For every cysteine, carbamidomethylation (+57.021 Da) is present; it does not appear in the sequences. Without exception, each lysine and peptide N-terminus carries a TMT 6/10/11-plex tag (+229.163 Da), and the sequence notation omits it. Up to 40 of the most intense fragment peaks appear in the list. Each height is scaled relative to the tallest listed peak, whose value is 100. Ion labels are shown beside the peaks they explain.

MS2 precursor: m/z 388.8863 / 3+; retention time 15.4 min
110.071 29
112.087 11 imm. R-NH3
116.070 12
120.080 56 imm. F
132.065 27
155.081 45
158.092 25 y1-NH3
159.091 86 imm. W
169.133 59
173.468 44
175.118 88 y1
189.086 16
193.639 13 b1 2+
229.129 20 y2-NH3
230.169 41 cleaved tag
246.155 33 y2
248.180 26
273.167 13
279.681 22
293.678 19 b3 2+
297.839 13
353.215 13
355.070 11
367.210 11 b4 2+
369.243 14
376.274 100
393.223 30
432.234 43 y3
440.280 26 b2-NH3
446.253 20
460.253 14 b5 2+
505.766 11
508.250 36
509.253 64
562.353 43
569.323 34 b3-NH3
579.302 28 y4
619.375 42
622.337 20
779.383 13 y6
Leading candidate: RAEFWAR (confidence 99%)
Molecular formula: C51[13C]4H82N15[15N]O12; Calculated monoisotopic mass: 1163.6403 Da; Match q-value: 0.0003; From protein: 26S proteasome regulatory subunit-like protein (CTHT_0044010, G0S8Z7); Protein positions: 146-152; Observed mass: 1163.637 Da; Stretches of unproven order: A2-E3

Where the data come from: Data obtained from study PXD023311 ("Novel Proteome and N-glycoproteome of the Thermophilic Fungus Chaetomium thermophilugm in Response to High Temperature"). The sample material stems from Thermochaetoides thermophila. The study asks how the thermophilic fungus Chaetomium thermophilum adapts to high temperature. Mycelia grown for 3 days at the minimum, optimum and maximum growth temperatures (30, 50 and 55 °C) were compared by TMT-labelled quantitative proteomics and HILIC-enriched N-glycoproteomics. Sample conditions: strain: CGMCC 3.17990; material: mycelium; medium: CCM medium; time: 3 days growth; temperature: 30, 50 and 55 °C mixed in one TMT set; fraction: 6. Proteins were subjected to digestion with trypsin. Instrument: Q Exactive Plus (fragmentation by HCD).